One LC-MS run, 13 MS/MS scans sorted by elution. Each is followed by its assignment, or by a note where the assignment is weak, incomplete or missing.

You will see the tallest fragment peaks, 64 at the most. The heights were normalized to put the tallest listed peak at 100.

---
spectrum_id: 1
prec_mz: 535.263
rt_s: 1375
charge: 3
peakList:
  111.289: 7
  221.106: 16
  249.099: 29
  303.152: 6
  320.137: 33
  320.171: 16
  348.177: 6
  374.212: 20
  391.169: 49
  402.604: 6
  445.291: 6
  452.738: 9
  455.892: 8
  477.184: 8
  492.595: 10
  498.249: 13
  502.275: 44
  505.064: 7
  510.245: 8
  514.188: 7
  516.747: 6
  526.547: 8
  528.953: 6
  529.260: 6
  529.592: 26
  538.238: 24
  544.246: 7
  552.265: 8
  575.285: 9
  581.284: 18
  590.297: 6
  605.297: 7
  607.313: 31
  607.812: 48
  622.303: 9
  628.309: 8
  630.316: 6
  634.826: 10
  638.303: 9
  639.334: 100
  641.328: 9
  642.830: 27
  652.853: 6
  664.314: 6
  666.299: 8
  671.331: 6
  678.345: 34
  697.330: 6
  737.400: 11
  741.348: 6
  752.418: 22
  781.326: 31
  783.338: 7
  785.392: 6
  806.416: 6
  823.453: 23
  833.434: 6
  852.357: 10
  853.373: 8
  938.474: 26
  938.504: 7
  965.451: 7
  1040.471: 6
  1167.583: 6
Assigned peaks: {"a_2": 221.106, "b_2": 249.099, "b_3": 320.137, "y_5^2": 320.171, "y_3": 374.212, "b_4": 391.169, "y_13^3": 498.249, "y_4": 502.275, "a_5": 510.245, "precursor-18^3": 529.260, "precursor-17^3": 529.592, "b_5": 538.238, "y_10^2": 607.313, "y_5-17": 622.303, "a_6": 638.303, "y_5": 639.334, "y_11^2": 642.830, "b_6": 666.299, "y_12^2": 678.345, "y_6": 752.418, "b_7": 781.326, "y_7-17": 806.416, "y_7": 823.453, "b_8": 852.357, "y_8": 938.474, "b_9": 965.451}
Peptide call: [-18.0106]-EHAAFQDAIHQAQR - likely, 75%

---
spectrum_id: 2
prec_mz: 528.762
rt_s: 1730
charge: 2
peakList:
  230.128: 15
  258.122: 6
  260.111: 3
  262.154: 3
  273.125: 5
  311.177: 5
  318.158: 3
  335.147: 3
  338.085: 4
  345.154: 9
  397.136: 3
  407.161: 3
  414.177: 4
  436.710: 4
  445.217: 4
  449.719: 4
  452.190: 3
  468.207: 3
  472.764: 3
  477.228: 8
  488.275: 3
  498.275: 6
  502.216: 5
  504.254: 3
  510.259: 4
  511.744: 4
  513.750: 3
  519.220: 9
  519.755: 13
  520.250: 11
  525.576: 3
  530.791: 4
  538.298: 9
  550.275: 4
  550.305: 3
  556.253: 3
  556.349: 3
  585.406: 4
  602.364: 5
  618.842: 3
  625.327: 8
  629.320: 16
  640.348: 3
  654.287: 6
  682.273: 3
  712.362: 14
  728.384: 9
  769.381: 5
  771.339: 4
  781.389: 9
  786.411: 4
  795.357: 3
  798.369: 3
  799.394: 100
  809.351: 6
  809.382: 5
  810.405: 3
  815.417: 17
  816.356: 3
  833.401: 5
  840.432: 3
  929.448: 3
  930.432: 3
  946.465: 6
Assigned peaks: none
Peptide call: unknown

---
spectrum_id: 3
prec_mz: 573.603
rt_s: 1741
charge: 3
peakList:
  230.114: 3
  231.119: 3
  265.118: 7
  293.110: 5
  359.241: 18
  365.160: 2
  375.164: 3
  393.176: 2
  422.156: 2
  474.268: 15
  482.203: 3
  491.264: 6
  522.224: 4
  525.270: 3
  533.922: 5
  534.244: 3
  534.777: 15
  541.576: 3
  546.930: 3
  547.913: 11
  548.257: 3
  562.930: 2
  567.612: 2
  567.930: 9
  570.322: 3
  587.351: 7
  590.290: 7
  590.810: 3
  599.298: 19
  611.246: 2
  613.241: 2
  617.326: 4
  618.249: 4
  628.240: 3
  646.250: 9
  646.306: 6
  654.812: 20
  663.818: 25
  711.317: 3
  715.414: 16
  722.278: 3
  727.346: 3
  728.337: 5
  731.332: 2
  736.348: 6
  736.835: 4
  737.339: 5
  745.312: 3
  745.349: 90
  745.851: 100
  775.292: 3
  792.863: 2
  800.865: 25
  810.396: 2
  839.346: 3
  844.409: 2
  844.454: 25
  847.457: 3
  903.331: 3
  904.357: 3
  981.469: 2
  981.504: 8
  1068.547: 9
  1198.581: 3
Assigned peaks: {"b_2": 230.114, "y_3": 359.241, "b_3-18": 375.164, "b_3": 393.176, "internal YEE": 422.156, "y_4": 474.268, "internal SHEQ": 482.203, "y_8^2": 491.264, "b_4": 522.224, "y_9^2": 534.777, "precursor-17^3": 567.930, "y_5-17": 570.322, "y_5": 587.351, "y_10-18^2": 590.290, "y_10^2": 599.298, "y_11-18^2": 654.812, "y_11^2": 663.818, "y_6": 715.414, "y_12-18^2": 736.348, "y_12-17^2": 736.835, "y_12-17^2 M+1": 737.339, "y_12^2": 745.349, "y_12^2 M+1": 745.851, "y_13-17^2": 800.865, "y_7": 844.454, "y_8": 981.504, "y_9": 1068.547}
Peptide call: TQYEESHEQIDALR - likely, 75%

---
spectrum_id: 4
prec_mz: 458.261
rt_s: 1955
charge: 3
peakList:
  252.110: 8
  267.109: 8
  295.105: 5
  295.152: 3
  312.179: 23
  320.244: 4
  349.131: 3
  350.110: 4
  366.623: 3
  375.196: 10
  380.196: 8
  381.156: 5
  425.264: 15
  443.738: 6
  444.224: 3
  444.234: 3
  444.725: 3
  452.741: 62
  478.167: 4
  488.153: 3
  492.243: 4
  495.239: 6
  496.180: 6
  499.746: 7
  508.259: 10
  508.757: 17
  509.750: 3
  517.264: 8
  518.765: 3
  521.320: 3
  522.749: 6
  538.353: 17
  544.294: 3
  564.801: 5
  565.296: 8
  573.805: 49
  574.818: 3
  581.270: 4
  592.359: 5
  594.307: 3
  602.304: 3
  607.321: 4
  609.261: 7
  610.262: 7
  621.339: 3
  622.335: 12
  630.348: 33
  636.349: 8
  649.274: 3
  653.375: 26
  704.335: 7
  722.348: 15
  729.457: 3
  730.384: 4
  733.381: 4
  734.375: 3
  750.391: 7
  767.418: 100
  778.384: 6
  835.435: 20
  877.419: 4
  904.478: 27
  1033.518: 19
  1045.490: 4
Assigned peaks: none
Peptide call: unidentified

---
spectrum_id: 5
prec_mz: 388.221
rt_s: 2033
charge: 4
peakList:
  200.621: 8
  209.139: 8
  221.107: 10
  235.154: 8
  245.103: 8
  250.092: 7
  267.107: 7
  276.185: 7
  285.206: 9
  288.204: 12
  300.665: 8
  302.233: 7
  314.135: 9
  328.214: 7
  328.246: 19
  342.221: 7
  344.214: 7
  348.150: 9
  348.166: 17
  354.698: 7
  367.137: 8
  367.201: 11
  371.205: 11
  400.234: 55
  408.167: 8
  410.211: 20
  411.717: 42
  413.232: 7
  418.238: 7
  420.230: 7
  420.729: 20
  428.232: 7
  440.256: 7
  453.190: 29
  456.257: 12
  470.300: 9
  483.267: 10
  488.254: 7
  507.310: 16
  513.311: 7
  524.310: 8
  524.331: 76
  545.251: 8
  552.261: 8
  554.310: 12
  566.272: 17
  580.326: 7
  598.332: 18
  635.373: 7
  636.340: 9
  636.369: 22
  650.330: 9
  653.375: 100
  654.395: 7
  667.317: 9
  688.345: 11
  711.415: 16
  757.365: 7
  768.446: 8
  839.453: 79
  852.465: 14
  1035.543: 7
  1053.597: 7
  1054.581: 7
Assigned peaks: {"b_3^2": 200.621, "b_2": 285.206, "y_2": 288.204, "internal DPT": 314.135, "b_3": 400.234, "y_6-17^2": 411.717, "y_6^2": 420.230, "internal WEH": 453.190, "y_4-17": 507.310, "y_4": 524.331, "internal WEHV": 552.261, "internal LWEH": 566.272, "b_5-18": 580.326, "b_5": 598.332, "y_5-18": 635.373, "y_5-17": 636.340, "y_5": 653.375, "b_6": 711.415, "y_6": 839.453, "y_8": 1053.597}
Peptide call: RKDPTLWEHVLR - likely, 75%

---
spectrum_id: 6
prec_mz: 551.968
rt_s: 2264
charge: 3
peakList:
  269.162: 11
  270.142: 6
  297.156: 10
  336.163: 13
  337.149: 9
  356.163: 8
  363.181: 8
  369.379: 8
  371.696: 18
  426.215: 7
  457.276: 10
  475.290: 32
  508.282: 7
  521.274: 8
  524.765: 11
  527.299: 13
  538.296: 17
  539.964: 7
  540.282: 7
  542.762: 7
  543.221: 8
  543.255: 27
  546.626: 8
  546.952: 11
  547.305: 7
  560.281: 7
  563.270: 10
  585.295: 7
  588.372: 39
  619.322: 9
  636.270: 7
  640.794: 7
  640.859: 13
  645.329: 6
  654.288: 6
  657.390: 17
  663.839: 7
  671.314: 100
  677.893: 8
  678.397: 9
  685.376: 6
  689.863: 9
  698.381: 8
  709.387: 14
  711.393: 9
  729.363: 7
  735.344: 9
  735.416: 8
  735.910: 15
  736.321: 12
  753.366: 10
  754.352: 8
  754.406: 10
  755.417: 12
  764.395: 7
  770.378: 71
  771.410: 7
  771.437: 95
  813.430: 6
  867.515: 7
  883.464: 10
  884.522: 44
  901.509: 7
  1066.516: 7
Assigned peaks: {"internal INS[-18.0106]": 297.156, "b_6^2": 336.163, "y_5-18": 457.276, "y_5": 475.290, "b_10-18^2": 524.765, "b_5": 543.255, "y_6": 588.372, "b_13-18^2": 645.329, "b_6-17": 654.288, "y_7": 657.390, "b_6": 671.314, "y_13^2": 677.893, "y_13^2 M+1": 678.397, "b_7-17": 753.366, "b_15^2": 754.406, "b_7": 770.378, "y_8": 771.437, "b_8": 883.464, "y_9": 884.522, "b_10": 1066.516}
Peptide call: GQNKDQVINS[-18.0106]IGALSK - possible, 45%; or GQNKDQVLNS[-18.0106]IGALSK - possible, 45%
I/L variants: identical fragment masses.

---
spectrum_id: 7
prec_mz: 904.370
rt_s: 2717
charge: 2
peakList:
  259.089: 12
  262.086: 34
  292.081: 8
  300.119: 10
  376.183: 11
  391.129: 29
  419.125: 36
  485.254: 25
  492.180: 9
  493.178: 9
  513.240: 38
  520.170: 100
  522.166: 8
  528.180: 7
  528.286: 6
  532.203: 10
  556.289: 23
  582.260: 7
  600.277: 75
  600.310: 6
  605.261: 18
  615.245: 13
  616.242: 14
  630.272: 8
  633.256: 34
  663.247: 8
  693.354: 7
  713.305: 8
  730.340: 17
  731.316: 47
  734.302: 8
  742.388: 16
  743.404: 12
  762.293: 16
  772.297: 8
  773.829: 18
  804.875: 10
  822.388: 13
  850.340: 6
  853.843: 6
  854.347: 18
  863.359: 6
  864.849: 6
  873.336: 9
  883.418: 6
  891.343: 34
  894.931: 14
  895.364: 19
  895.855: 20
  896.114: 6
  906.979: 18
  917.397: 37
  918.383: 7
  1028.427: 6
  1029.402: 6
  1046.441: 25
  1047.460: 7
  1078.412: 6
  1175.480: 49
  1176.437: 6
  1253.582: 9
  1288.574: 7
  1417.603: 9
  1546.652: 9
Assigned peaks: {"b_2": 262.086, "y_3": 376.183, "b_3": 391.129, "internal C[+57.0215]EE": 419.125, "a_4": 492.180, "y_4": 513.240, "b_4": 520.170, "y_5-18": 582.260, "y_5": 600.277, "a_5": 605.261, "b_5-18": 615.245, "b_5": 633.256, "y_6-18": 713.305, "y_6": 731.316, "a_6": 734.302, "b_6": 762.293, "y_12^2": 773.829, "y_13^2": 853.843, "b_7-18": 873.336, "b_7": 891.343, "precursor-18^2": 895.364, "precursor-17^2": 895.855, "y_7": 917.397, "y_8-18": 1028.427, "y_8-17": 1029.402, "y_8": 1046.441, "y_9": 1175.480, "y_10": 1288.574, "y_11": 1417.603, "y_12": 1546.652}
Peptide call: TC[+57.0215]EEIEEWMSHNS[+27.9949]K - probable, 85%
Calculated monoisotopic mass: 1806.7189 Da

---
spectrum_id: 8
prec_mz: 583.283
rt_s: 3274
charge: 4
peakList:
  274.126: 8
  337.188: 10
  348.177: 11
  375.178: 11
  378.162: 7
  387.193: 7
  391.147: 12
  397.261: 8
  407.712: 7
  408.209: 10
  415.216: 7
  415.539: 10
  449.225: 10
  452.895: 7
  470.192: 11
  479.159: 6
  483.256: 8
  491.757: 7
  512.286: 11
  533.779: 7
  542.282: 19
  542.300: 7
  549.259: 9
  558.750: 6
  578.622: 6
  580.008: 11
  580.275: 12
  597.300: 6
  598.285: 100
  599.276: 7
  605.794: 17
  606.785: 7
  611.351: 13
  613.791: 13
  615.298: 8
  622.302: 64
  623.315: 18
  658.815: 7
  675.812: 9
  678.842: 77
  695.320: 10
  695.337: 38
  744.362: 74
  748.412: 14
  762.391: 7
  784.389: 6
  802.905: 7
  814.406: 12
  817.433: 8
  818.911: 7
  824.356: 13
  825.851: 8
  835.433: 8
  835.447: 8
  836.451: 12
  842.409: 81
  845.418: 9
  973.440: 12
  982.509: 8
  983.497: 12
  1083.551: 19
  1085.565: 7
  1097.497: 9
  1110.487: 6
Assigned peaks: {"b_3-18": 337.188, "b_6^2": 348.177, "y_3": 397.261, "y_11^3": 452.895, "internal PEQD": 470.192, "b_4": 483.256, "y_8^2": 491.757, "y_4": 512.286, "y_9-17^2": 533.779, "y_9^2": 542.282, "b_5-18": 580.275, "b_5": 598.285, "y_5": 611.351, "y_10-17^2": 613.791, "y_10^2": 622.302, "y_11^2": 678.842, "b_6": 695.337, "y_12^2": 744.362, "y_6": 748.412, "a_7": 814.406, "y_7-18": 817.433, "y_7": 835.447, "y_7 M+1": 836.451, "b_7": 842.409, "b_8": 973.440, "y_8": 982.509, "y_9": 1083.551}
Peptide call: KPEQDPFMLC[+57.0215]TFSHVDHLK as its M+1 isotope - confident, 99%
Calculated monoisotopic mass: 2328.1031 Da

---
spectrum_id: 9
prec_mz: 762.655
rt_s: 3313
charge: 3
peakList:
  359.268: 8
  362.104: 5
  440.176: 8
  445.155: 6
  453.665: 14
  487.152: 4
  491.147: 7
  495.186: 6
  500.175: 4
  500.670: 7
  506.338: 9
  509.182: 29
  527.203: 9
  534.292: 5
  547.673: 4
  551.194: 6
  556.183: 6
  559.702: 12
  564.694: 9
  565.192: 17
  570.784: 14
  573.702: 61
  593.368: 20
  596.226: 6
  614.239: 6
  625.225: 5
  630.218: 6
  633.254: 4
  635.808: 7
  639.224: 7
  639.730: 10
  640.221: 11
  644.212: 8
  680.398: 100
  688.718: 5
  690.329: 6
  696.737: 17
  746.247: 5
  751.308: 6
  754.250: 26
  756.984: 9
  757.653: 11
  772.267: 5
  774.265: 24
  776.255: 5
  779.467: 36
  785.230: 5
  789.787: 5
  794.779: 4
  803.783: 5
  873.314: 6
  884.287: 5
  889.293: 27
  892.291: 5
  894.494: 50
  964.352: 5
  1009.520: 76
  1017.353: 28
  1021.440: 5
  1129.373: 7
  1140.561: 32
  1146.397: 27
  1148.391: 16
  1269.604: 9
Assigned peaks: {"b_4": 440.176, "b_8^2": 445.155, "b_9-18^2": 500.175, "b_9-17^2": 500.670, "b_9^2": 509.182, "b_5": 527.203, "b_10-18^2": 564.694, "b_10-17^2": 565.192, "y_10^2": 570.784, "b_10^2": 573.702, "b_6-18": 596.226, "b_6": 614.239, "y_12-18^2": 690.329, "b_13^2": 746.247, "precursor-17^3": 756.984, "b_7": 774.265, "b_8": 889.293, "b_9": 1017.353, "b_10-17": 1129.373, "y_10": 1140.561, "b_10": 1146.397, "y_11": 1269.604}
Peptide call: NMGHSSC[+57.0215]DQEM[+15.9949]T[-18.0106]DVTSFITK - unlikely, 15%; or NMGHSSC[+57.0215]DQEM[+15.9949]TD[-18.0106]VTSFITK - unlikely, 5%; or NMGHSSC[+57.0215]DQEM[+15.9949]TDVT[-18.0106]SFITK - unlikely, 5%; or NMGHSSC[+57.0215]DQEM[+15.9949]TDVTSFIT[-18.0106]K - unlikely, 5%
The fragments leave the site open.

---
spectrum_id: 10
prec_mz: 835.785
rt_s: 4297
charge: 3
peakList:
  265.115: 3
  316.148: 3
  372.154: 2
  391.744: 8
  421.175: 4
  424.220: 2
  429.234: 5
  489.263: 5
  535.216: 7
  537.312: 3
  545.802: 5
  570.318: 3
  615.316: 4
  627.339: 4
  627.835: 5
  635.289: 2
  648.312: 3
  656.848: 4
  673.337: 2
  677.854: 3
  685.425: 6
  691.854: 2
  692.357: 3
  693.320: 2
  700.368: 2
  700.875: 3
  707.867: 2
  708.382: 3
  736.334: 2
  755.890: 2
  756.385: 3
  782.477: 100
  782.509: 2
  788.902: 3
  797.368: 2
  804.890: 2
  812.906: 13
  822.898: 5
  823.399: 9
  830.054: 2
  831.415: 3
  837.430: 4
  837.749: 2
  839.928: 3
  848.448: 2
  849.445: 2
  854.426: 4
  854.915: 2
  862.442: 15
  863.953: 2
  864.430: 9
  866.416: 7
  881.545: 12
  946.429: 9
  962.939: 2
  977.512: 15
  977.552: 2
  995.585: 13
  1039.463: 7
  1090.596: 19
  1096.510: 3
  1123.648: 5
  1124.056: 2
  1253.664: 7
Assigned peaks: {"internal EQN": 372.154, "y_7^2": 391.744, "internal YEQ": 421.175, "internal PPTQ": 424.220, "b_8^2": 489.263, "internal YEQN": 535.216, "b_9^2": 545.802, "b_5": 570.318, "b_10^2": 627.339, "b_10^2 M+1": 627.835, "y_6": 685.425, "b_11^2": 691.854, "b_11^2 M+1": 692.357, "y_12^2": 708.382, "b_12^2": 755.890, "b_12^2 M+1": 756.385, "y_7": 782.477, "b_13^2": 812.906, "b_14^2": 862.442, "b_7": 864.430, "y_8": 881.545, "b_8": 977.512, "y_9": 995.585, "b_9": 1090.596, "y_10": 1123.648, "b_10": 1253.664}
Peptide call: KLGQE[+14.0157]YMLIYEQNVPPTQLVK - likely, 65%; or K[+14.0157]LGQEYMLIYEQNVPPTQLVK - unlikely, 25%
The fragments leave the site open.

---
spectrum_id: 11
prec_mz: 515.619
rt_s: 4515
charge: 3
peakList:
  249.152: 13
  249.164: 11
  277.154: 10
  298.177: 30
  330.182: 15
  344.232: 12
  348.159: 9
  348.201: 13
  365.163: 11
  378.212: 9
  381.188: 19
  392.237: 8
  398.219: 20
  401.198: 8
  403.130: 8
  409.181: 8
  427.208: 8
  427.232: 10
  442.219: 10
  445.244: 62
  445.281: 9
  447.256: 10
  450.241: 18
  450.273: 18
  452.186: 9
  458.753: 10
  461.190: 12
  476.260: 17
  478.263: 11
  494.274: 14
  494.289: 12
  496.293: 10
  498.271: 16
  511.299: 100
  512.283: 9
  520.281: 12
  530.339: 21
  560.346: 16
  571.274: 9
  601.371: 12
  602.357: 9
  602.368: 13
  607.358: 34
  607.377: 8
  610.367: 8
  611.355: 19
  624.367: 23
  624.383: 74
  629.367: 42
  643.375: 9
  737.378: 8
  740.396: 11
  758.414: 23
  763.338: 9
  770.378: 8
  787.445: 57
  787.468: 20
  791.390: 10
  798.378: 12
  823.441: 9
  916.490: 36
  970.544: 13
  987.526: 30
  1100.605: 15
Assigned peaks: {"internal YL": 277.154, "b_3": 298.177, "y_3-17": 381.188, "y_3": 398.219, "b_4-18": 427.232, "b_4": 445.244, "y_7-17^2": 450.241, "y_7^2": 458.753, "y_8^2": 494.274, "y_4": 511.299, "a_6": 601.371, "y_5-17": 607.358, "b_6-18": 611.355, "y_5": 624.383, "b_6": 629.367, "b_7-18": 740.396, "b_7": 758.414, "y_6": 787.445, "y_7": 916.490, "y_8": 987.526, "y_9": 1100.605}
Peptide call: PISFLAEYLLNHK - confident, 99%
Calculated monoisotopic mass: 1543.8399 Da

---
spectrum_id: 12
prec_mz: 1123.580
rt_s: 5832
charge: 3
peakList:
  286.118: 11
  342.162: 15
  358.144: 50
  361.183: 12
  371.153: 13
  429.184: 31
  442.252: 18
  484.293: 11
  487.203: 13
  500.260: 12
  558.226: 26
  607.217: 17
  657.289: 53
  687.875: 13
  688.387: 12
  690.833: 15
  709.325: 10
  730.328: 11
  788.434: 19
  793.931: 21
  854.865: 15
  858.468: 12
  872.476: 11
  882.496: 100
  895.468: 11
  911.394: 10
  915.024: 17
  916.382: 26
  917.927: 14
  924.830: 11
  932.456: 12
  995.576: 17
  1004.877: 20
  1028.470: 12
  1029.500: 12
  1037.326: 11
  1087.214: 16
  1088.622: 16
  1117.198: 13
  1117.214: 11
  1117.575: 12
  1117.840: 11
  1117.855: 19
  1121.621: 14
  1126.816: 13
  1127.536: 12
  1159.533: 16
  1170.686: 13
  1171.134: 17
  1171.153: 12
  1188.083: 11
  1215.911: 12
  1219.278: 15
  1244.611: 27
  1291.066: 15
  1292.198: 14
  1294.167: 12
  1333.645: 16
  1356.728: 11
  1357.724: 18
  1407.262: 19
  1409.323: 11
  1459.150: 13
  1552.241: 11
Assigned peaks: {"b_3": 358.144, "b_4": 429.184, "internal EVEE": 487.203, "b_5": 558.226, "b_6": 657.289, "y_11^2": 687.875, "y_13^2": 793.931, "y_7": 882.496, "y_8": 995.576, "b_9": 1028.470, "precursor-18^3": 1117.575, "y_19^2": 1121.621, "b_10": 1127.536, "y_20^2": 1171.134, "y_22^2": 1292.198, "y_23^2": 1356.728, "y_11-17": 1357.724}
Peptide call: C[+39.9949]TIAEVEEIVEVGELKPDEIHIPNIFVHR - possible, 40%

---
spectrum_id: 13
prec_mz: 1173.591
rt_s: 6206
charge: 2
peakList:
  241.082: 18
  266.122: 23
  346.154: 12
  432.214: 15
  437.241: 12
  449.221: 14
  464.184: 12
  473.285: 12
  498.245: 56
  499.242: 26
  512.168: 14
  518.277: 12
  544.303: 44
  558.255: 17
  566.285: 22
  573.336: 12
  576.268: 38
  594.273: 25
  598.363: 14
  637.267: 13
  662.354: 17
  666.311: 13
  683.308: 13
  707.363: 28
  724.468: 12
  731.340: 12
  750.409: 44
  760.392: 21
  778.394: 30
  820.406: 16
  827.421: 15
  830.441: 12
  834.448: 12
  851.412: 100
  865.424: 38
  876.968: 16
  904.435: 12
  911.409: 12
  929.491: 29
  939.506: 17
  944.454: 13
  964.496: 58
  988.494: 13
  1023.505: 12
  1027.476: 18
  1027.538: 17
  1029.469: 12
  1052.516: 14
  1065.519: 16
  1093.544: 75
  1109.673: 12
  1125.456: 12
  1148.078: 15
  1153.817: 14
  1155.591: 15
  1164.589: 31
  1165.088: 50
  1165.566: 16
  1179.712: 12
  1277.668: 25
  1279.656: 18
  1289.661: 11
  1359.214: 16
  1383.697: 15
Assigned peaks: {"y_4": 498.245, "a_5": 566.285, "b_5-18": 576.268, "b_5": 594.273, "b_6": 707.363, "a_7": 750.409, "b_7-18": 760.392, "b_7": 778.394, "y_15^2": 820.406, "y_7": 851.412, "b_8": 865.424, "y_16^2": 876.968, "b_9-18": 904.435, "y_8": 964.496, "y_19^2": 1027.538, "y_9": 1093.544, "precursor-18^2": 1164.589, "precursor-17^2": 1165.088, "y_11": 1277.668}
Peptide call: YETSLLASGFALELPQQHADR - confident, 99%
Calculated monoisotopic mass: 2345.1652 Da
Termini: one end was not made by the enzyme

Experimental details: The origin of the sample is Adineta vaga. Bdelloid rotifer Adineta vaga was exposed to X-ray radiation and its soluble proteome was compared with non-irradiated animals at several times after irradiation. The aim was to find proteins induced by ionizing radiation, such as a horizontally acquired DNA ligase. Conditions of this sample: material: whole animal soluble protein extract. The digestion used trypsin. These spectra were measured on timsTOF Pro.